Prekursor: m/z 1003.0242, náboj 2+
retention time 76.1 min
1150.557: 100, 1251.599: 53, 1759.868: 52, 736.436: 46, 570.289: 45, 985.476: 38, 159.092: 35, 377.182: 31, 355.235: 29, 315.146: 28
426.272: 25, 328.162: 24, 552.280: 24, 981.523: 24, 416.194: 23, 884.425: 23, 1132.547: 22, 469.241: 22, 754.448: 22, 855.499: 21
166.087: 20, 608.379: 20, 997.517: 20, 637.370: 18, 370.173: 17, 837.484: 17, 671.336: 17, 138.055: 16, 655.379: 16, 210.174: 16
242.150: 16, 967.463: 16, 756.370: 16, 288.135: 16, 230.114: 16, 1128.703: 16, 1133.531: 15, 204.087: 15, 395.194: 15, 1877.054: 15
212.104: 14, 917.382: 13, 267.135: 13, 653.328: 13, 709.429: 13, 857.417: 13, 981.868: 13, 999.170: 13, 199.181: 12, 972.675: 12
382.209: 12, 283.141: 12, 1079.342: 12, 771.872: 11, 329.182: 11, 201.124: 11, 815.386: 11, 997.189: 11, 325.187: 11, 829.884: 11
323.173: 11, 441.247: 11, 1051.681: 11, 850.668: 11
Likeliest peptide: LIQAQTVTPSGQVTWQTF
How sure: 90%
Formula: C91H141N23O28; Monoisotopic mass: 2004.0316 Da; Precursor mass error: +1.1 ppm; Intensity explained: 51%; Cleavages seen: 8 of 17; Protein match: Transcription factor Sp3 (SP3, Q02447); Location: 449-466; Neutral mass: 2004.034 Da; Residues the ladder does not order: L1-Q3, Q5-T6, P9-W15
Assignments:
1150.557: 100 y10+, 1251.599: 53 y11+, 1759.868: 52 n/a, 736.436: 46 b7-H2O+, 570.289: 45 internal PSGQVT, 985.476: 38 n/a, 159.092: 35 imm(W), 377.182: 31 y3-H2O+, 355.235: 29 b3+, 315.146: 28 n/a
426.272: 25 b4+, 328.162: 24 internal QAQ, 552.280: 24 n/a, 981.523: 24 n/a, 416.194: 23 internal TWQ, 884.425: 23 n/a, 1132.547: 22 y10-H2O+, 469.241: 22 internal PSGQV, 754.448: 22 b7+, 855.499: 21 b8+
166.087: 20 y1+, 608.379: 20 n/a, 997.517: 20 n/a, 637.370: 18 b6-H2O+, 370.173: 17 internal PSGQ, 837.484: 17 b8-H2O+, 671.336: 17 n/a, 138.055: 16 n/a, 655.379: 16 b6+, 210.174: 16 n/a
242.150: 16 n/a, 967.463: 16 n/a, 756.370: 16 n/a, 288.135: 16 n/a, 230.114: 16 n/a, 1128.703: 16 n/a, 1133.531: 15 y10-NH3+, 204.087: 15 n/a, 395.194: 15 y3+, 1877.054: 15 n/a
212.104: 14 n/a, 917.382: 13 n/a, 267.135: 13 y2+, 653.328: 13 n/a, 709.429: 13 n/a, 857.417: 13 n/a, 981.868: 13 n/a, 999.170: 13 n/a, 199.181: 12 a2+, 972.675: 12 n/a
382.209: 12 n/a, 283.141: 12 n/a, 1079.342: 12 n/a, 771.872: 11 n/a, 329.182: 11 internal QTV, 201.124: 11 n/a, 815.386: 11 n/a, 997.189: 11 n/a, 325.187: 11 n/a, 829.884: 11 n/a
323.173: 11 n/a, 441.247: 11 internal IQAQ, 1051.681: 11 n/a, 850.668: 11 n/a

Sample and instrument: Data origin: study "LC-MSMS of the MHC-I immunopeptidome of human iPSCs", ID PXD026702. Biological source: Homo sapiens. The peptides went into the measurement without being digested by a protease. Tandem mass spectra were obtained on Q Exactive HF.